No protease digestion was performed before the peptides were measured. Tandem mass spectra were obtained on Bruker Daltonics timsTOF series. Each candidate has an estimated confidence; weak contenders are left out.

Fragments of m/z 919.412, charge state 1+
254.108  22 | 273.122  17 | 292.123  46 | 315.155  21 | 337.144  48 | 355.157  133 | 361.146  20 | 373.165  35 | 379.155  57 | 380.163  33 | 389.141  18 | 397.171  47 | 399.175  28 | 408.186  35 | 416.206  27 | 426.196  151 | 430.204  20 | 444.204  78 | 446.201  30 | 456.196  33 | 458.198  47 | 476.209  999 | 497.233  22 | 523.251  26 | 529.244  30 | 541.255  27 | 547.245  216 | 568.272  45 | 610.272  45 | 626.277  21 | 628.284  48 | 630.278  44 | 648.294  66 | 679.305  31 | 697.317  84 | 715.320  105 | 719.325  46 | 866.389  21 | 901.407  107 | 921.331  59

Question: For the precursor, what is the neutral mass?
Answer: 918.405 Da, calculated as (m/z − 1.00728) × 1.

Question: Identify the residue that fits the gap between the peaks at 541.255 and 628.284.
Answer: The step is 87.029; serine (S) has residue mass 87.032 and matches it.

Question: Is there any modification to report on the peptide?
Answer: No, none.

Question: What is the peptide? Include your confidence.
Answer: EAATAPSSW (99%)

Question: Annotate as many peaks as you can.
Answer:
mz,ion
292.123,y2
379.155,y3
476.209,y4
547.245,y5
648.294,y6
719.325,y7
373.165,b4
444.204,b5
541.255,b6
628.284,b7
715.320,b8
361.146,y3-18
458.198,y4-18
529.244,y5-18
630.278,y6-18
355.157,b4-18
426.196,b5-18
523.251,b6-18
610.272,b7-18
697.317,b8-18
416.206,a5
901.407,precursor-18

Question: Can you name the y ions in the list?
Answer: y2, y3, y4, y5, y6 and y7.